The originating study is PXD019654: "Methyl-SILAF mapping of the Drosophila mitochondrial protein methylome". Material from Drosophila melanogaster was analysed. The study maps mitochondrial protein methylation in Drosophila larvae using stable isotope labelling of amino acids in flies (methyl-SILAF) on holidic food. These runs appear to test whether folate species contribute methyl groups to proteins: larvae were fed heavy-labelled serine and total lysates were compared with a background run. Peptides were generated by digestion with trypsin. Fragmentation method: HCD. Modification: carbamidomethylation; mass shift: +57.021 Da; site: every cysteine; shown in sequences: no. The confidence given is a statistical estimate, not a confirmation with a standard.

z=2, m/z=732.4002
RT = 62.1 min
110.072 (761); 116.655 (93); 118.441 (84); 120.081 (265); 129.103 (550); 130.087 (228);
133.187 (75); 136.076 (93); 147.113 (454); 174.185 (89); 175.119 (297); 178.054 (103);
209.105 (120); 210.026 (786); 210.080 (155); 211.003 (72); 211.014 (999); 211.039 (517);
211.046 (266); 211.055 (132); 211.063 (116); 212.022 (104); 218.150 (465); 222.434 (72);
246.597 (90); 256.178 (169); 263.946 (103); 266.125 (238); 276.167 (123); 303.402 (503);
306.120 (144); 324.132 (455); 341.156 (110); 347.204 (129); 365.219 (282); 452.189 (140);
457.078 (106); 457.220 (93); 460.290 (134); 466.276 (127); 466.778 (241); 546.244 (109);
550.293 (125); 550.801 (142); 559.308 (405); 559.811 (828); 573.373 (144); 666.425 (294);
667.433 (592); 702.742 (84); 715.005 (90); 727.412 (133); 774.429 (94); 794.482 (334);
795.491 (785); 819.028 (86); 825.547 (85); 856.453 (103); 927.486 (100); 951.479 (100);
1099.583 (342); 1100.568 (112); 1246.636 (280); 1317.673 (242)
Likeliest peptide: VRKEVDEATAFAK - 0.99
Modifications: none
Formula: C64H106N18O21
Calculated mass: 1462.7780 Da
Matched intensity: 24%
Cleavages seen: 8 of 12
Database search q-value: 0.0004
Protein: Pyruvate dehydrogenase E1 component subunit alpha (Pdha1, Q7KVX1)
Residues: 389-401
Observed mass: 1462.786 Da
Stretches of unproven order: V1-R2, K3-E4, V5-D6, T9-A10
Marked peaks:
110.072 (761) ?; 116.655 (93) ?; 118.441 (84) ?; 120.081 (265) immonium F; 129.103 (550) y1-H2O; 130.087 (228) y1-NH3;
133.187 (75) ?; 136.076 (93) ?; 147.113 (454) y1; 174.185 (89) ?; 175.119 (297) ?; 178.054 (103) ?;
209.105 (120) ?; 210.026 (786) ?; 210.080 (155) ?; 211.003 (72) ?; 211.014 (999) ?; 211.039 (517) ?;
211.046 (266) ?; 211.055 (132) ?; 211.063 (116) ?; 212.022 (104) ?; 218.150 (465) y2; 222.434 (72) ?;
246.597 (90) ?; 256.178 (169) b2; 263.946 (103) ?; 266.125 (238) ?; 276.167 (123) ?; 303.402 (503) ?;
306.120 (144) ?; 324.132 (455) ?; 341.156 (110) ?; 347.204 (129) ?; 365.219 (282) y3; 452.189 (140) ?;
457.078 (106) ?; 457.220 (93) ?; 460.290 (134) ?; 466.276 (127) ?; 466.778 (241) ?; 546.244 (109) ?;
550.293 (125) b10 2+; 550.801 (142) ?; 559.308 (405) ?; 559.811 (828) ?; 573.373 (144) ?; 666.425 (294) ?;
667.433 (592) ?; 702.742 (84) ?; 715.005 (90) ?; 727.412 (133) b6; 774.429 (94) ?; 794.482 (334) ?;
795.491 (785) ?; 819.028 (86) ?; 825.547 (85) ?; 856.453 (103) b7; 927.486 (100) b8; 951.479 (100) y9;
1099.583 (342) b10; 1100.568 (112) ?; 1246.636 (280) b11; 1317.673 (242) b12